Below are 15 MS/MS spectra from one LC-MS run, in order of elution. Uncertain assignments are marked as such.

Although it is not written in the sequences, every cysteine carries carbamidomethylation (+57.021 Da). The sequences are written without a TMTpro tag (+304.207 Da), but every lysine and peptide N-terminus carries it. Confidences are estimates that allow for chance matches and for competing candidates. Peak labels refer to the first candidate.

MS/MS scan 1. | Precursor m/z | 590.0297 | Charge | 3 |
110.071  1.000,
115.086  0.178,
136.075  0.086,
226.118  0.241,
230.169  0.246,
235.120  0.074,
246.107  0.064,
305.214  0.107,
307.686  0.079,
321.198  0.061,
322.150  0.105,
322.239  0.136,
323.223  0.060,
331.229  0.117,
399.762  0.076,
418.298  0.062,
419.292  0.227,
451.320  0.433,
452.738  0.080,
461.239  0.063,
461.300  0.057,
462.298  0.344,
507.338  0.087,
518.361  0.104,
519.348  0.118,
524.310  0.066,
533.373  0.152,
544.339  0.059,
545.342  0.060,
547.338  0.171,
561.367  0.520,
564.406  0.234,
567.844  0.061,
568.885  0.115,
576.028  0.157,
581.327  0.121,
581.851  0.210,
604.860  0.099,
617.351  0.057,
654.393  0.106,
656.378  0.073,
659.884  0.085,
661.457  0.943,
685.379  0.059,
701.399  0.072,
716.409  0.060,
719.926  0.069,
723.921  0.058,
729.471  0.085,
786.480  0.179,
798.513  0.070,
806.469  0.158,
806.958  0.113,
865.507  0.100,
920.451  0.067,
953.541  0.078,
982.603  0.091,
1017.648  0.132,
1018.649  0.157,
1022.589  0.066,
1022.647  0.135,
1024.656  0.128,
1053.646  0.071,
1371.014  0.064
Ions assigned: {"451.320": "y1", "564.406": "y2", "661.457": "y3", "331.229": "y3++", "798.513": "y4", "399.762": "y4++", "982.603": "y6", "462.298": "b1", "561.367": "b2", "786.480": "b4", "544.339": "b2-NH3", "321.198": "b3-NH3++", "953.541": "b6-NH3", "533.373": "a2", "226.118": "internal PQ", "235.120": "internal HP", "322.150": "internal PSH", "110.071": "imm. H", "305.214": "cleaved tag"}
Candidates, best first:
#1 R[+0.9840]VPQPSHPLK	0.99
Modified residues: citrullination on R1
Formula: C68[13C]14H136N18[15N]4O20
Calculated monoisotopic mass: 1767.0652 Da

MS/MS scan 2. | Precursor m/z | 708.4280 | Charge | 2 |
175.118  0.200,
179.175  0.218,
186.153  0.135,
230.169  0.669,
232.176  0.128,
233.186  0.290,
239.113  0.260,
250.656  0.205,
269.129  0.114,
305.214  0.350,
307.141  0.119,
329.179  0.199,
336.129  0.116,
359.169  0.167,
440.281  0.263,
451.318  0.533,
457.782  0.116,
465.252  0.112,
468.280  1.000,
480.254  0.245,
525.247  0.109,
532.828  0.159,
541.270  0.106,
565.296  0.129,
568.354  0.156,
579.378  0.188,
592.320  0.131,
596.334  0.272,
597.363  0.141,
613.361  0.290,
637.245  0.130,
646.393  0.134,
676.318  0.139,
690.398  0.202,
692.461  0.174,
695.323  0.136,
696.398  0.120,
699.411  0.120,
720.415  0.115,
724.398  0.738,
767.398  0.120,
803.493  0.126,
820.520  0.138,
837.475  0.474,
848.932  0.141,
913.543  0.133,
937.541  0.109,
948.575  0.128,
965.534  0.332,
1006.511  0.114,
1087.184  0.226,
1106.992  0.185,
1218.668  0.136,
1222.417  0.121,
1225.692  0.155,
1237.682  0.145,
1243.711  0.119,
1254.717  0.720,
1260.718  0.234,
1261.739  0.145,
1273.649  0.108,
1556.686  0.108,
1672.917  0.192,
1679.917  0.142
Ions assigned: {"451.318": "y1", "579.378": "y2", "692.461": "y3", "820.520": "y4", "948.575": "y6", "468.280": "b1", "596.334": "b3", "724.398": "b4", "837.475": "b5", "965.534": "b6", "803.493": "y4-NH3", "440.281": "a1", "696.398": "a4", "937.541": "a6", "305.214": "cleaved tag"}
Candidates, best first:
#1 YGAQLQK	0.40
#2 YGQALQK	0.25
#3 YQGALQK	0.05
The peaks leave doubt about the order of one residue pair.

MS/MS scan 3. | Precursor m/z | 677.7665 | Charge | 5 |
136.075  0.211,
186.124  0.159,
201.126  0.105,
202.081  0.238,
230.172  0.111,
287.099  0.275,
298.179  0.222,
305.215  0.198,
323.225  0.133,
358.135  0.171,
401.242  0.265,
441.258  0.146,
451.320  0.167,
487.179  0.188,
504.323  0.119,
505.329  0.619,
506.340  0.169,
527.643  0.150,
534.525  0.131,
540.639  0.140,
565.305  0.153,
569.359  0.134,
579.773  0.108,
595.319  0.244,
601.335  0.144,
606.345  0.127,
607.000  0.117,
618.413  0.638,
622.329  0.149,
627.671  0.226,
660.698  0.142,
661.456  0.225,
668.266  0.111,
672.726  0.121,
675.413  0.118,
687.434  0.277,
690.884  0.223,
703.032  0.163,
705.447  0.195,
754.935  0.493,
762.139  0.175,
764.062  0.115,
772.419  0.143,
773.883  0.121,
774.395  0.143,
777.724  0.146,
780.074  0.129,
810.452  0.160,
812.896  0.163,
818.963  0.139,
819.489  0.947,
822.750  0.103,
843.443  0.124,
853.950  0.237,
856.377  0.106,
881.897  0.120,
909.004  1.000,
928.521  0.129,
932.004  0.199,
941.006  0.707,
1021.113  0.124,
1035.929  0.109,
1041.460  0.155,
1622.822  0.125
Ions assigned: {"451.320": "y1", "661.456": "y3", "754.935": "y10++", "818.963": "y11++", "595.319": "y12+++", "941.006": "y13++", "627.671": "y13+++", "660.698": "y14+++", "822.750": "y19+++", "505.329": "b2", "618.413": "b3", "705.447": "b4", "819.489": "b5", "810.452": "y11-NH3++", "909.004": "y13-CH4SO++", "932.004": "y13-H2O++", "687.434": "b4-H2O", "202.081": "internal SN", "287.099": "internal GDN", "358.135": "internal GDNA", "305.215": "cleaved tag"}
Candidates, best first:
#1 SLLSNVEGDNAVPM[+15.9949]QHNNRPTQPLK as its M+1 isotope	0.85
#2 SLLSNVEGDNAVP[+15.9949]MQHNNRPTQPLK as its M+1 isotope	0.10
Too few site-determining ions to place the modification firmly.
Modified residues: oxidation on M14
Formula: C132[13C]14H241N39[15N]4O46S
Calculated monoisotopic mass: 3382.7913 Da

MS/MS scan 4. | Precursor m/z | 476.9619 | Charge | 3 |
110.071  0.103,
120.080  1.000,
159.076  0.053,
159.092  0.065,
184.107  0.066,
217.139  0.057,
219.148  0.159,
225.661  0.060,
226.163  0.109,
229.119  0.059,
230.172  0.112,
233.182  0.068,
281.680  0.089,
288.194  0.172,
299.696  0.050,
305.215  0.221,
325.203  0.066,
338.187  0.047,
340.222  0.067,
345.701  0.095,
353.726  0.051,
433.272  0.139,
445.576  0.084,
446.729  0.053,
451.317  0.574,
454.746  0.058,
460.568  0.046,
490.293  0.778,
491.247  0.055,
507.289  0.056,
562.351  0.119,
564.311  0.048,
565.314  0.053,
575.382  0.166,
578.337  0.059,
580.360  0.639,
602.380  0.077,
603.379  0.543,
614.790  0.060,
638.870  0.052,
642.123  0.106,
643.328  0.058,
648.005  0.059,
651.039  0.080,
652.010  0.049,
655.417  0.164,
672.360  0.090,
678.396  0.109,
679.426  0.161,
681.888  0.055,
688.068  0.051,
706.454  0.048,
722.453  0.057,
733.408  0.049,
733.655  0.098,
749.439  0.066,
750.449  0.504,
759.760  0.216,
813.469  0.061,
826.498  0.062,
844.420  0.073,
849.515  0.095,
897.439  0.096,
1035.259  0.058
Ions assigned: {"451.317": "y1", "226.163": "y1++", "580.360": "y2", "679.426": "y3", "340.222": "y3++", "826.498": "y4", "433.272": "b1", "490.293": "b2", "603.379": "b3", "750.449": "b4", "849.515": "b5", "562.351": "y2-H2O", "281.680": "y2-H2O++", "733.408": "b4-NH3", "575.382": "a3", "722.453": "a4", "229.119": "internal VE", "120.080": "imm. F", "305.215": "cleaved tag"}
Candidates, best first:
#1 QGIFVEK	0.99
Modified residues: only the fixed ones
Formula: C54[13C]14H111N11[15N]4O17
Calculated monoisotopic mass: 1427.8633 Da

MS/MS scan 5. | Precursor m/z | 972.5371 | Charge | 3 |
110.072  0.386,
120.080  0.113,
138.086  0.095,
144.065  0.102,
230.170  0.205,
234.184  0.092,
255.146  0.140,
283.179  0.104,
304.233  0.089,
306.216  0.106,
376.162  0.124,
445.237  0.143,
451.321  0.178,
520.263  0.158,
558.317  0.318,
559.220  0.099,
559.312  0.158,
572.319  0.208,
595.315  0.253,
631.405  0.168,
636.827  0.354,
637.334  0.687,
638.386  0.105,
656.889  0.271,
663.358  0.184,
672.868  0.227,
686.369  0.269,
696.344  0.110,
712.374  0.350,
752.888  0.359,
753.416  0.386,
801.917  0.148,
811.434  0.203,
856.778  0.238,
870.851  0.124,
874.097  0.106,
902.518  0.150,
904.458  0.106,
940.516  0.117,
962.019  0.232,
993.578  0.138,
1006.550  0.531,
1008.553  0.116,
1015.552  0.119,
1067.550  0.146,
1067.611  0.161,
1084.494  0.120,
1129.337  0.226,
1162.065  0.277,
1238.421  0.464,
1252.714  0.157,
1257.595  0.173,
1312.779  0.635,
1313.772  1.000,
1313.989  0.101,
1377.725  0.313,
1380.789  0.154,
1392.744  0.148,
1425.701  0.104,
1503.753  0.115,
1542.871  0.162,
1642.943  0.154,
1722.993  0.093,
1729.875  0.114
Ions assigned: {"712.374": "y8", "1312.779": "y11", "656.889": "y11++", "1542.871": "y13", "638.386": "b3", "753.416": "b4", "1006.550": "b7", "572.319": "b8++", "636.827": "b9++", "686.369": "b10++", "110.072": "imm. H", "637.334": "b9++ isotope", "1313.772": "y11 isotope"}
Candidates, best first:
#1 GLYDGPVHEVMVPAKPGSGAPAR as its M+2 isotope	0.90
Modified residues: only the fixed ones
Formula: C118[13C]14H211N31[15N]4O36S
Calculated monoisotopic mass: 2912.5828 Da

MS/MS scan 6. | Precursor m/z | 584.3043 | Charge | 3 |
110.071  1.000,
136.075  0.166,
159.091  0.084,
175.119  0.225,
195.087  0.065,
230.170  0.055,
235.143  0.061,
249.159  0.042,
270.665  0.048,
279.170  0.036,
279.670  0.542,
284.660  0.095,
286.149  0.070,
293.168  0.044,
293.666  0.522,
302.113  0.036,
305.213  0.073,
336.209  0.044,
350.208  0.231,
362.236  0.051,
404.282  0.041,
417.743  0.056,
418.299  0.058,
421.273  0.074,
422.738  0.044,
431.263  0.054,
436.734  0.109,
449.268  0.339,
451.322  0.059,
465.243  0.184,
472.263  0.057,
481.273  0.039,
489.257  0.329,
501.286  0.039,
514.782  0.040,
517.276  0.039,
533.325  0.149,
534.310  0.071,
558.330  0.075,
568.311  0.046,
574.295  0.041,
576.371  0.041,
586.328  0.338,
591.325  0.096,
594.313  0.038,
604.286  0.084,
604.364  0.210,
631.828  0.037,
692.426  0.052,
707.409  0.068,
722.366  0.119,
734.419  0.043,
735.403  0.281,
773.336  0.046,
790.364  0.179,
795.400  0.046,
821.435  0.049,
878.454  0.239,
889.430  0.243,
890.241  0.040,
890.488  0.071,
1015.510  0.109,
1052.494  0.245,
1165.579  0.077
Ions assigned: {"175.119": "y1", "489.257": "y3", "604.286": "y4", "790.364": "y5", "889.430": "y6", "1052.494": "y7", "1165.579": "y8", "362.236": "b1", "449.268": "b2", "586.328": "b3", "293.666": "b3++", "350.208": "b4++", "481.273": "b6++", "631.828": "b8++", "286.149": "y2-NH3", "773.336": "y5-NH3", "568.311": "b3-H2O", "284.660": "b3-H2O++", "422.738": "b5-H2O++", "421.273": "a2", "558.330": "a3", "302.113": "internal WD", "110.071": "imm. H", "136.075": "imm. Y", "159.091": "imm. W", "305.213": "cleaved tag"}
Candidates, best first:
#1 GSHLYVWDWQR	0.99
Modified residues: only the fixed ones
Formula: C76[13C]7H116N20[15N]2O20
Calculated monoisotopic mass: 1749.8912 Da

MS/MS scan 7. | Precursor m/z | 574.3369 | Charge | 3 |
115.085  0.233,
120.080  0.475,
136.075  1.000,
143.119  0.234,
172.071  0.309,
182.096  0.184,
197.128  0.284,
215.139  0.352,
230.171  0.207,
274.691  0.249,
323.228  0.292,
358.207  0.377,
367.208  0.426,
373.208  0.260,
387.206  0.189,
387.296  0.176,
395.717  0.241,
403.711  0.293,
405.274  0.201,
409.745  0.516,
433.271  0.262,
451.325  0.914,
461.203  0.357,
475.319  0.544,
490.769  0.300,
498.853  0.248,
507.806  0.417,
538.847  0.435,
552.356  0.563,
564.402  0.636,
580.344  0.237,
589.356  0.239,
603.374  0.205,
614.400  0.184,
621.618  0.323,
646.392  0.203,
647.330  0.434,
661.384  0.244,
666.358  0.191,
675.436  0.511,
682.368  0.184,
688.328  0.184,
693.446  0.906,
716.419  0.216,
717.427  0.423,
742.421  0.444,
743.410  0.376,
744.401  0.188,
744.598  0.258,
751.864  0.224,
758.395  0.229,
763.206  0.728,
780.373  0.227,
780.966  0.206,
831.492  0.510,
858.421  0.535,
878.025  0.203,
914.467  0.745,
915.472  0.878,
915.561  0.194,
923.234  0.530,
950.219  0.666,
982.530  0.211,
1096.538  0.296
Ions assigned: {"451.325": "y1", "564.402": "y2", "693.446": "y3", "433.271": "b1", "580.344": "b2", "743.410": "b3", "914.467": "b5", "675.436": "y3-H2O", "405.274": "a1", "120.080": "imm. F", "136.075": "imm. Y", "915.472": "b5 isotope"}
Candidates, best first:
#1 QFYNGIEIK as its M+1 isotope	0.99
Modified residues: only the fixed ones
Formula: C68[13C]14H128N14[15N]4O21
Calculated monoisotopic mass: 1718.9853 Da

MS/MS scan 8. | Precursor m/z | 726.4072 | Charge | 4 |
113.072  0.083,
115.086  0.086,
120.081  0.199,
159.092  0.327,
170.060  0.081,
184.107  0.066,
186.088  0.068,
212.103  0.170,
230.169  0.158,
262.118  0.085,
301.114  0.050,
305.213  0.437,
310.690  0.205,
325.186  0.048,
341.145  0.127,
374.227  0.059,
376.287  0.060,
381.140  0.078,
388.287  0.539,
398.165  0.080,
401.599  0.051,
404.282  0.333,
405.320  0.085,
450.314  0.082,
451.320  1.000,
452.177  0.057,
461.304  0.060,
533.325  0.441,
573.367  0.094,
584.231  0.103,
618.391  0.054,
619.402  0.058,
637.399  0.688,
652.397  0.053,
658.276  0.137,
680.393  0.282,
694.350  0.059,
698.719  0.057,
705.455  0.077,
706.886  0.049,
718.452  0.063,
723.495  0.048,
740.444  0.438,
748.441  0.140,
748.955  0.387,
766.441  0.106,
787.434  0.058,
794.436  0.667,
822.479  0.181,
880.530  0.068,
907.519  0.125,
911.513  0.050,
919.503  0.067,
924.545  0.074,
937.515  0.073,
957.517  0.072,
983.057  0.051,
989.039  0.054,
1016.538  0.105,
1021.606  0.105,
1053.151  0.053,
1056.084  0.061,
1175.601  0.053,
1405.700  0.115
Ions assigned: {"451.320": "y1", "637.399": "y2", "822.479": "y4", "404.282": "b1", "533.325": "b2", "680.393": "b3", "794.436": "b4", "907.519": "b5", "983.057": "b12++", "310.690": "y2-NH3++", "919.503": "y5-H2O", "989.039": "y12-H2O++", "376.287": "a1", "652.397": "a3", "766.441": "a4", "186.088": "internal GQ", "262.118": "internal FN", "301.114": "internal DGQ", "120.081": "imm. F", "159.092": "imm. W", "305.213": "cleaved tag"}
Candidates, best first:
#1 VEFNIRKPN[+0.9840]EGADGQWK as its M+1 isotope	0.80
#2 VEFN[+0.9840]IRKPNEGADGQWK as its M+1 isotope	0.10

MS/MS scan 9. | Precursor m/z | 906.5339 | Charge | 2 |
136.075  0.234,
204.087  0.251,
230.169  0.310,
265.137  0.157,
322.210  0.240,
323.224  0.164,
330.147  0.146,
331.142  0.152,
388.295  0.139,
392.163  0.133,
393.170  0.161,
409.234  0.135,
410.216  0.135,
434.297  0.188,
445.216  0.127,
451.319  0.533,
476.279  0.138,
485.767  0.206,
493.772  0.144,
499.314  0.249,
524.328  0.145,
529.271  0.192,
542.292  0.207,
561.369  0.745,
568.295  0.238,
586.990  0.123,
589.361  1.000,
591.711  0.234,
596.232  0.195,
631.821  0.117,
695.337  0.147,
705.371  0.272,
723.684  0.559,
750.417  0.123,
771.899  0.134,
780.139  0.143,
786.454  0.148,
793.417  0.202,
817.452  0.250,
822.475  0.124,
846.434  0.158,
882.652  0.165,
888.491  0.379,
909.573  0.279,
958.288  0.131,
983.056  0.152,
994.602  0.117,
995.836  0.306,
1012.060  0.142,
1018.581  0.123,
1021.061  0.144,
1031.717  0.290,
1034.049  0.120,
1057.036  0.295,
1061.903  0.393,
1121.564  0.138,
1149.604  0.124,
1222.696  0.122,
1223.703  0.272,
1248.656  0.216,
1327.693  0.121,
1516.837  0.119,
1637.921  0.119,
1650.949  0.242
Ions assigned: {"451.319": "y1", "994.602": "y6", "1222.696": "y8", "476.279": "b3", "589.361": "b4", "817.452": "b6", "434.297": "y1-NH3", "561.369": "a4", "1223.703": "y8 isotope"}
Candidates, best first:
#1 GGGLPMTTEVLK as its M+1 isotope	0.50

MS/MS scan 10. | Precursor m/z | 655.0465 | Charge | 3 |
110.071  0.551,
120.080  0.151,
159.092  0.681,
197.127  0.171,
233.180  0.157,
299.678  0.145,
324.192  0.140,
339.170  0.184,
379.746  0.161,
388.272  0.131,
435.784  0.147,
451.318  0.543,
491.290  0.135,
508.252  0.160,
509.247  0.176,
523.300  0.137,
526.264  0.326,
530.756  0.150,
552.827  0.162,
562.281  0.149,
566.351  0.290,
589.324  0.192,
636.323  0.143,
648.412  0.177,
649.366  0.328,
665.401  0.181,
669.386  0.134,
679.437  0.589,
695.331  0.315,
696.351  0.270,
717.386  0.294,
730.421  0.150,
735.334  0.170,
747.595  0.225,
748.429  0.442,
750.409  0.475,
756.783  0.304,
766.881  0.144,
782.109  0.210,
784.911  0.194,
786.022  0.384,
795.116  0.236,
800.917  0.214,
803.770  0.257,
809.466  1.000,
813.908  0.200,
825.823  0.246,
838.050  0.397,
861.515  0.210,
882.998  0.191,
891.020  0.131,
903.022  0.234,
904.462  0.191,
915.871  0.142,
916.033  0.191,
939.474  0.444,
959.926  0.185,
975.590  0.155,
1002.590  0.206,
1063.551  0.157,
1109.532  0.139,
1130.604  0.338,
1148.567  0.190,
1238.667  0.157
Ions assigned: {"451.318": "y1", "566.351": "y2", "679.437": "y3", "491.290": "b1", "649.366": "b3", "748.429": "b4", "861.515": "b5", "730.421": "b4-H2O", "110.071": "imm. H", "159.092": "imm. W"}
Candidates, best first:
#1 WASVLREHIDK as its M+1 isotope	0.90
Modified residues: only the fixed ones
Formula: C77[13C]14H146N20[15N]4O23
Calculated monoisotopic mass: 1961.1344 Da

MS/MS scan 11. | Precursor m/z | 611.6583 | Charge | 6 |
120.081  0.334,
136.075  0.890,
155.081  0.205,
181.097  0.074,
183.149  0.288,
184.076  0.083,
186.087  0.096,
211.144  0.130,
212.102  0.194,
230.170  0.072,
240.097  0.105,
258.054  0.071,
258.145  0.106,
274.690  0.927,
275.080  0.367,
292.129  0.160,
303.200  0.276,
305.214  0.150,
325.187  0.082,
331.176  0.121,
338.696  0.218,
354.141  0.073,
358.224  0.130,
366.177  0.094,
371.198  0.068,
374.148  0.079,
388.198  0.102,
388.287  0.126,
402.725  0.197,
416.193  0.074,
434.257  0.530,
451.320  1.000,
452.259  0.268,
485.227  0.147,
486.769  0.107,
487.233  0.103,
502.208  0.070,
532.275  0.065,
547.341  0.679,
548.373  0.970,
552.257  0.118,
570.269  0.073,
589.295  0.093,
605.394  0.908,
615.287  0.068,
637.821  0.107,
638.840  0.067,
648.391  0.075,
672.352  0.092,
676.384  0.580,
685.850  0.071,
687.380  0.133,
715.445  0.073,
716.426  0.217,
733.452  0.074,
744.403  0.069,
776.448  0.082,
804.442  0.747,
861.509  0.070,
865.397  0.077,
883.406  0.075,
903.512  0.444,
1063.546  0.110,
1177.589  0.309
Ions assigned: {"451.320": "y1", "548.373": "y2", "274.690": "y2++", "605.394": "y3", "303.200": "y3++", "733.452": "y4", "861.509": "y6", "687.380": "y12++", "744.403": "y14++", "434.257": "b1", "547.341": "b2", "676.384": "b3", "804.442": "b4", "903.512": "b5", "1063.546": "b6", "1177.589": "b7", "715.445": "y4-H2O", "716.426": "y4-NH3", "648.391": "a3", "776.448": "a4", "155.081": "internal GP", "183.149": "internal PI-CO", "186.087": "internal QG", "211.144": "internal PI", "212.102": "internal NP", "258.145": "internal ISG", "275.080": "internal CN", "292.129": "internal YQ", "325.187": "internal NPI", "366.177": "internal PGPGG", "374.148": "internal VCN", "416.193": "internal PGGFG", "487.233": "internal PGGFGA", "502.208": "internal QVCN", "120.081": "imm. F", "136.075": "imm. Y", "305.214": "cleaved tag"}
Candidates, best first:
#1 ELEQVCNPIISGLYQGAGGPGPGGFGAQGPK as its M+1 isotope	0.99
Modified residues: only the fixed ones
Formula: C150[13C]14H257N39[15N]4O49S
Calculated monoisotopic mass: 3662.9012 Da

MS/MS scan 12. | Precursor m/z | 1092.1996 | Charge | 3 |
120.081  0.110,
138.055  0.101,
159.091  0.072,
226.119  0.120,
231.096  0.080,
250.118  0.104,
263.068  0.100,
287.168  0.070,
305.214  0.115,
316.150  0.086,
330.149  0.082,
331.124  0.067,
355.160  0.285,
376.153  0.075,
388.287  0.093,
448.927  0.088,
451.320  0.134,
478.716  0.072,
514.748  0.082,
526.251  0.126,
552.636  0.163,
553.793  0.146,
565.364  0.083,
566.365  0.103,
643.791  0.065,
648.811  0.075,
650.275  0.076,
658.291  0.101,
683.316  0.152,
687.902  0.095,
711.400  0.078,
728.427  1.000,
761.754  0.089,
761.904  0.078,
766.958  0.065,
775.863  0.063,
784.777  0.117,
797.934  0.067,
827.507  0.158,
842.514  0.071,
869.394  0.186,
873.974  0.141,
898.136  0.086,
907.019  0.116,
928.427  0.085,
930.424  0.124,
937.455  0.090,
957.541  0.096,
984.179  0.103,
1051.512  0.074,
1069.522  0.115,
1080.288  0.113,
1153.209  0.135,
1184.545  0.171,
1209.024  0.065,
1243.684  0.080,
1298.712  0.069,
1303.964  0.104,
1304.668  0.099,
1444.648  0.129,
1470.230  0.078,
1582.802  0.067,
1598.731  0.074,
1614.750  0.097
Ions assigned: {"451.320": "y1", "565.364": "y2", "728.427": "y3", "827.507": "y4", "683.316": "b3", "869.394": "b4", "1069.522": "b6", "1184.545": "b7", "711.400": "y3-NH3", "1051.512": "b6-H2O", "1598.731": "b11-H2O", "316.150": "internal SLD", "355.160": "internal PQE", "159.091": "imm. W", "305.214": "cleaved tag", "566.365": "y2 isotope"}
Candidates, best first:
#1 MCSWSLDMLSTPQESM[+15.9949]ELVYNK as its M+1 isotope	0.70
#2 MCSWSLDM[+15.9949]LSTPQESMELVYNK as its M+1 isotope	0.15
#3 MCSWSLDMLSTP[+15.9949]QESMELVYNK as its M+1 isotope	0.05
Too few site-determining ions to place the modification firmly.

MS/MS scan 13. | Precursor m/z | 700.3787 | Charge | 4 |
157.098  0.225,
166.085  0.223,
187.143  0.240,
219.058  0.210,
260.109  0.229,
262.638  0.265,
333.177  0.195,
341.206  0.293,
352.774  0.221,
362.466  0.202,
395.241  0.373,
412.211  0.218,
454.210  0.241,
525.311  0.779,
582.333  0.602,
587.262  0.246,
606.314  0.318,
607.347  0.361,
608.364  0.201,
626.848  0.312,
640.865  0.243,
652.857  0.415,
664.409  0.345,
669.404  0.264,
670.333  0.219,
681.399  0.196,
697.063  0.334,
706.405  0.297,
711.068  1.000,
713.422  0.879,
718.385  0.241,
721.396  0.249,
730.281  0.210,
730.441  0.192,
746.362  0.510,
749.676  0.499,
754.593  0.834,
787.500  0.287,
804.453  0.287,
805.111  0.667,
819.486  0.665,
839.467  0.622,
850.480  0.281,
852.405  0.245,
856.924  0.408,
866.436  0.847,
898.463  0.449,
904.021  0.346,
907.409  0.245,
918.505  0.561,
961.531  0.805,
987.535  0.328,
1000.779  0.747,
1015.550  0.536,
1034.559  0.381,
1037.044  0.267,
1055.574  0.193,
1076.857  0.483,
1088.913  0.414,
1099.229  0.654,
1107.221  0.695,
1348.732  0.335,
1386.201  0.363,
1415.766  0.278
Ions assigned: {"525.311": "y5", "582.333": "y6", "681.399": "y7", "341.206": "y7++", "1055.574": "y10", "1348.732": "y13", "718.385": "y14++", "839.467": "y16++", "607.347": "b4", "706.405": "b5", "819.486": "b6"}
Candidates, best first:
#1 TSGGVLWDLESPPVCLTVGPGPVR as its M+1 isotope	0.90
Modified residues: only the fixed ones
Formula: C119[13C]7H202N30[15N]2O37S
Calculated monoisotopic mass: 2796.4805 Da

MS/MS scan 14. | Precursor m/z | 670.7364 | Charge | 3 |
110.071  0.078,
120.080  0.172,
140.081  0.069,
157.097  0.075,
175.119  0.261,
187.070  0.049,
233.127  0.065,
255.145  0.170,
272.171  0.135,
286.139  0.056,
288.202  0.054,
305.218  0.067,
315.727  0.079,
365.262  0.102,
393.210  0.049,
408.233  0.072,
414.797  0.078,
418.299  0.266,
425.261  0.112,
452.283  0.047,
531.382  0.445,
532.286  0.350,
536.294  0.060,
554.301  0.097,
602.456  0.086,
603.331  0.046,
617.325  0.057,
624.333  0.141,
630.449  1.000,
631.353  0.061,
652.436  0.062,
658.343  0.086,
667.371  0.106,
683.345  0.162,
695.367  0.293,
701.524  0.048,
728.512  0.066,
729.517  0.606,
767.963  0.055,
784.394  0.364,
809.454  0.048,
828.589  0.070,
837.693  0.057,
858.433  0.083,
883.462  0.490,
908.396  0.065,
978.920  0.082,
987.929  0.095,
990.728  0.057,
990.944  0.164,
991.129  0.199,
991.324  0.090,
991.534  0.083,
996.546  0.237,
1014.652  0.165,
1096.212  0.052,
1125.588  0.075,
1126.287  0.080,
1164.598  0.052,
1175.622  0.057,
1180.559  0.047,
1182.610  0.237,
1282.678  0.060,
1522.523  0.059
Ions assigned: {"175.119": "y1", "288.202": "y2", "425.261": "y3", "554.301": "y4", "683.345": "y5", "784.394": "y6", "883.462": "y7", "996.546": "y8", "1125.588": "y9", "1182.610": "y10", "418.299": "b1", "531.382": "b2", "630.449": "b3", "729.517": "b4", "828.589": "b5", "1014.652": "b7", "408.233": "y3-NH3", "536.294": "y4-H2O", "1164.598": "y10-H2O", "602.456": "a3", "701.524": "a4", "157.097": "internal VG", "187.070": "internal GE", "286.139": "internal VGE", "110.071": "imm. H"}
Candidates, best first:
#1 LLVVVGEIVTEEHLR	0.99
Modified residues: only the fixed ones
Formula: C85[13C]7H157N21[15N]2O26
Calculated monoisotopic mass: 2009.1846 Da

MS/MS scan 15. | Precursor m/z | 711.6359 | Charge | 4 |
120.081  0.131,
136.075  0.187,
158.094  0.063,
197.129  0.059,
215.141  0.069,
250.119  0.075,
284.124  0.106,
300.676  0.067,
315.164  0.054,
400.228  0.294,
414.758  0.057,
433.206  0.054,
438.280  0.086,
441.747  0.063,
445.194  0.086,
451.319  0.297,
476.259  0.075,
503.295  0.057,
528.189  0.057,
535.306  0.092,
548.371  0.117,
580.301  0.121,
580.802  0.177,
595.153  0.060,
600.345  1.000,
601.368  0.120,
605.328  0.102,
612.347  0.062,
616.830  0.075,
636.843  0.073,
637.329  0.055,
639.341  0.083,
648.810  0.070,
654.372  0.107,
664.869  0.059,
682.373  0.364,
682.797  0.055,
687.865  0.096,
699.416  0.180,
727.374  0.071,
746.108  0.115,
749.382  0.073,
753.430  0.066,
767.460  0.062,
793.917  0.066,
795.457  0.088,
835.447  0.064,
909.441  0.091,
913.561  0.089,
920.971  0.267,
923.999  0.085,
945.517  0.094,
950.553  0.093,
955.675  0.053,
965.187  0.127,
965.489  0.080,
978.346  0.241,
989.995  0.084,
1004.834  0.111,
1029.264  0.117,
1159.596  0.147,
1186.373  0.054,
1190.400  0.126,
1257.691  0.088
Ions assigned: {"503.295": "y5", "600.345": "y6", "300.676": "y6++", "699.416": "y7", "923.999": "y17++", "535.306": "b2", "682.373": "b3", "795.457": "b4", "1159.596": "b7", "158.094": "y1-NH3", "654.372": "a3", "767.460": "a4", "315.164": "internal LSN", "445.194": "internal DDIT", "120.081": "imm. F", "136.075": "imm. Y"}
Candidates, best first:
#1 TEFLSNYLTNVDDITLVPGTLGR as its M+1 isotope	0.90
Modified residues: only the fixed ones
Formula: C121[13C]7H205N29[15N]2O41
Calculated monoisotopic mass: 2841.5085 Da

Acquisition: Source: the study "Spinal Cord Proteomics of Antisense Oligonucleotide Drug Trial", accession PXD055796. The sample was sourced from Homo sapiens. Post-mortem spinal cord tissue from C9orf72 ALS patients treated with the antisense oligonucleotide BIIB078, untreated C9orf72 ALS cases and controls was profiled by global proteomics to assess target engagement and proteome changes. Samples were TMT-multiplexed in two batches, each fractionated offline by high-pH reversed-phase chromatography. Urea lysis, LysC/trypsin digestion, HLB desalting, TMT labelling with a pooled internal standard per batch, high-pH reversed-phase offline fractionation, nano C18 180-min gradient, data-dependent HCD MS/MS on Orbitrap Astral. Recorded for this sample: run type: fraction series; material: spinal cord tissue; extract: high-pH reversed-phase peptide fraction; fraction: 05. Protease for the digest: trypsin. The measurements used Orbitrap Astral as the mass spectrometer and HCD for fragmentation.